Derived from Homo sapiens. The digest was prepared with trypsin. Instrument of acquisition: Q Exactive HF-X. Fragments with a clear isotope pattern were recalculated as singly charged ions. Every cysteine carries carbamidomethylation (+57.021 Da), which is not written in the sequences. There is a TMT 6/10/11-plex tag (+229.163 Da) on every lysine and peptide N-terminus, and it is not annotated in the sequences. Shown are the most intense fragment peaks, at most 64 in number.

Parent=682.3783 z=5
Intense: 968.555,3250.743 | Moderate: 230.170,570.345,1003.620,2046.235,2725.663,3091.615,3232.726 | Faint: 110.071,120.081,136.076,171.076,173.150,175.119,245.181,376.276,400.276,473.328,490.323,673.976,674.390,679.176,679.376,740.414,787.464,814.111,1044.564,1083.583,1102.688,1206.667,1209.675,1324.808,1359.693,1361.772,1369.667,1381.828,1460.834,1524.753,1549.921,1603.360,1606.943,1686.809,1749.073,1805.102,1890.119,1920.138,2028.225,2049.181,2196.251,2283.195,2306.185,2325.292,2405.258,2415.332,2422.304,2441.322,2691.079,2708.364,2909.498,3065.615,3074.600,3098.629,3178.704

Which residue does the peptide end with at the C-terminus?
That is arginine (R).

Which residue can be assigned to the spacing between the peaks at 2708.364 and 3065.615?
The gap is 357.251, which matches lysine (K) with a TMT 6/10/11-plex tag, residue mass 357.258.

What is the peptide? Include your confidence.
IKTSDVTSTKGNEFEDYCLKR (prob. 0.99)

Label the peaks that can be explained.
y5	968.555
whole tag	230.170
b5	1003.620
y1	175.119
y16	2405.258
b16+++	814.111
b13	2049.181
y20	3065.615
imm Y	136.076
y6	1083.583
y8	1359.693
b15	2325.292
b14	2196.251
b12	1920.138
imm F	120.081
b6	1102.688
y15	2306.185
y19	2708.364
b16-H2O	2422.304
b10	1749.073

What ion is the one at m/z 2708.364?
The signal at m/z 2708.364 is annotated y19: the last 19 residues (TSDVTSTKGNEFEDYCLKR), charge 1+.

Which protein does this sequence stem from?
Probable ATP-dependent RNA helicase DDX6 (DDX6, P26196), residues 85 to 105.